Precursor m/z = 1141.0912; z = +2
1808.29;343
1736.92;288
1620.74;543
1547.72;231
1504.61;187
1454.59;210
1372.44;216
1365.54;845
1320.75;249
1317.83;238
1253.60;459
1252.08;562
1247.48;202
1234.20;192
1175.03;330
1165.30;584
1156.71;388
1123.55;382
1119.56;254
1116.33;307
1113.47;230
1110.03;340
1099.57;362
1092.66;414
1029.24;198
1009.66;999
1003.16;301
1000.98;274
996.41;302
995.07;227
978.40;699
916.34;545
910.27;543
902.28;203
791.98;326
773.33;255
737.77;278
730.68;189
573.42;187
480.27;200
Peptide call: NLVQSM(ox)QVLSGVFTDVEASLK
Match probability: 90%
Modifications: oxidation on M6
Monoisotopic mass: 2280.1671 Da
Error: +0.3 ppm
Backbone bonds with an ion: 5 of 20
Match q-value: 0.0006
From protein: Tyrosine-protein phosphatase non-receptor type 23 (PTPN23, Q9H3S7)
Residues: 437-457
Organism: Homo sapiens
Observed mass: 2280.168 Da
Order not shown by the fragments: N1-V3, Q4-V8, G11-V12, F13-K21
Peak annotations: 1009.66 (y9), 1365.54 (y13), 978.40 (y18^2), 1165.30 (y11), 916.34 (b8), 1116.33 (b10), 1029.24 (b9)

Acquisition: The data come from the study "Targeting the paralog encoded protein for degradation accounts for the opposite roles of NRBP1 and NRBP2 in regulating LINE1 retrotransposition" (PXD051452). Biological source: Homo sapiens. Enzyme used for proteolysis: trypsin. Expect fragment mass errors of up to 0.5 m/z.